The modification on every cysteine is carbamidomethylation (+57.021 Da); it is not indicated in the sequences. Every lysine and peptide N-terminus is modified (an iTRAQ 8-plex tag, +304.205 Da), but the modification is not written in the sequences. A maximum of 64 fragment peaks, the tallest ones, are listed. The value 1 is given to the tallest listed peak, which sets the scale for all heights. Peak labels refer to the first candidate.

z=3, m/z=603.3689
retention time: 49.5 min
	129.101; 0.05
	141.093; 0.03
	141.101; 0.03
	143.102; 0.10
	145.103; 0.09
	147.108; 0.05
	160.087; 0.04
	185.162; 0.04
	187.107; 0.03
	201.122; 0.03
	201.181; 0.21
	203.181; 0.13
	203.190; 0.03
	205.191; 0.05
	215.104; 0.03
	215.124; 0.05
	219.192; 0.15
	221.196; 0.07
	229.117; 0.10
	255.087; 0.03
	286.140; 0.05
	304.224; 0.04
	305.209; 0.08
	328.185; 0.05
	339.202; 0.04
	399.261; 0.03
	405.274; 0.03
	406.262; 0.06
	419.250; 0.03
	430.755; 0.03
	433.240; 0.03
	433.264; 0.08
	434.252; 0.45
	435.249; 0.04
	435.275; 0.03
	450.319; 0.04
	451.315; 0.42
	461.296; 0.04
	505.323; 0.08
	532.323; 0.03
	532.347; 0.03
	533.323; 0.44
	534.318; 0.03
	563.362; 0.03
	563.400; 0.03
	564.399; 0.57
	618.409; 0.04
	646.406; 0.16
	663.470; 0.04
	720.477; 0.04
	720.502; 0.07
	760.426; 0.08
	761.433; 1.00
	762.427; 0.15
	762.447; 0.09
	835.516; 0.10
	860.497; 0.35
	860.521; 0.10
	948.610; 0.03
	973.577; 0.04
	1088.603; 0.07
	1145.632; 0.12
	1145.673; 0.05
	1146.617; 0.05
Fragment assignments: b4 = 761.433 | y2 = 564.399 | b1 = 434.252 | b2 = 533.323 | y1 = 451.315 | b5 = 860.497 | b3 = 646.406 | b8 = 1145.632 | y5 = 835.516 | int(LD) = 229.117 | cleaved tag = 305.209 | a2 = 505.323 | y4 = 720.502 | b7 = 1088.603 | a1 = 406.262 | int(VLD) = 328.185 | y8-NH3 = 1145.673 | int(LDG) = 286.140 | b6 = 973.577 | y3 = 663.470 | a3 = 618.409 | int(DV) = 215.104 | int(LD-CO) = 201.122 | y6 = 948.610 | int(DV-CO) = 187.107
Likeliest peptide: EVLDVLDGVLK
Confidence: very high, 99%
Lower-ranked matches: n/a
Cleavages seen: 10 of 10
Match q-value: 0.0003
Protein: Small ribosomal subunit protein mS27 (Mrps27, Q8BK72)
Protein positions: 278-288
Order taken from the database: none

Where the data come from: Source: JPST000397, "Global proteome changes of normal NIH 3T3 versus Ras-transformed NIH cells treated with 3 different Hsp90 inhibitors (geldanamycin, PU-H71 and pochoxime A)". The sample analysed here came from Mus musculus. Recorded for this sample: material: cultured fibroblast cells; time: 24 h treatment; medium: DMEM with 10% fetal bovine serum; mixed in run: normal NIH-3T3 and Ras-transformed NIH-3T3 cells treated with vehicle (DMSO), geldanamycin, PU-H71 or pochoxime A. Digestion was done with trypsin. Run on TripleTOF 5600.